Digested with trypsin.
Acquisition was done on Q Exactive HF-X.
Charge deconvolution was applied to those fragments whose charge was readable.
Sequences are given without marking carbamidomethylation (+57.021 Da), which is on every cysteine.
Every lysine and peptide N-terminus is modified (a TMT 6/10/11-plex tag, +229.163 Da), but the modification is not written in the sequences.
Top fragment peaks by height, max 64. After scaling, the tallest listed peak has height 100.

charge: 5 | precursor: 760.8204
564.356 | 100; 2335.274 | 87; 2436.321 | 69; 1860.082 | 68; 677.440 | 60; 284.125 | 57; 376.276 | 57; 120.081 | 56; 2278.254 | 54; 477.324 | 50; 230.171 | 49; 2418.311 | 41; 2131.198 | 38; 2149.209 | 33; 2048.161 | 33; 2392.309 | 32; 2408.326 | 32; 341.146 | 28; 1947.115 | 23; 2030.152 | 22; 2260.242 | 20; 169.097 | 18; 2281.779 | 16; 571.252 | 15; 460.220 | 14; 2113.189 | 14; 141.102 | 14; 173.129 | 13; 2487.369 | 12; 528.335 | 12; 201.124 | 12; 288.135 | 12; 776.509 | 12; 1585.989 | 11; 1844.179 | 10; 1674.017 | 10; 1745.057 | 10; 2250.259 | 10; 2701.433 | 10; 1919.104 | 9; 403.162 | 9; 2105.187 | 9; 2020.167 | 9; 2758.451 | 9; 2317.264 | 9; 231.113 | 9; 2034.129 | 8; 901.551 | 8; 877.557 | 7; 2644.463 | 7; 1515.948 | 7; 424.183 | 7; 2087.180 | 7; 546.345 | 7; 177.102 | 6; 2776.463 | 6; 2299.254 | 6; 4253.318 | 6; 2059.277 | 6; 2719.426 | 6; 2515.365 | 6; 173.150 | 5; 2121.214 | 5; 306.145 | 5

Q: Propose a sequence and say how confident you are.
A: KQGEVSKAASADSTTEGTPADGFTVLSTK
Posterior probability: 99%
Runners-up: none

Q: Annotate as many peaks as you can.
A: 120.081 [imm F] | 141.102 [int(PA-CO)] | 169.097 [int(PA)] | 173.129 [int(TV-CO)] | 201.124 [int(TV)] | 230.171 [tag ion] | 284.125 [int(PAD)] | 288.135 [int(GFT-H2O)] | 306.145 [int(GFT)] | 341.146 [int(PADG)] | 376.276 [y1] | 477.324 [y2] | 546.345 [y3-H2O] | 564.356 [y3] | 677.440 [y4] | 776.509 [y5] | 877.557 [y6] | 901.551 [b4] | 1515.948 [b8] | 1674.017 [b10] | 1745.057 [b11] | 1860.082 [b12] | 1947.115 [b13] | 2020.167 [a14] | 2030.152 [b14-H2O] | 2048.161 [b14] | 2121.214 [a15] | 2131.198 [b15-H2O] | 2149.209 [b15] | 2250.259 [a16] | 2260.242 [b16-H2O] | 2278.254 [b16] | 2317.264 [b17-H2O] | 2335.274 [b17] | 2408.326 [a18] | 2418.311 [b18-H2O] | 2436.321 [b18] | 2515.365 [b19-H2O] | 2701.433 [b21-H2O] | 2719.426 [b21] | 2758.451 [b22-H2O] | 2776.463 [b22]

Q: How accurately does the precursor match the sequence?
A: The theoretical m/z is 760.8205, which gives an error of -0.2 ppm.

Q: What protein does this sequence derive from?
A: Core histone macro-H2A.1 (MACROH2A1, O75367), residues 161 to 189.

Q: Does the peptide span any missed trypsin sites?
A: Yes, 2: after K1 and K7.

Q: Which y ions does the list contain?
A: y1, y2, y3, y4, y5 and y6.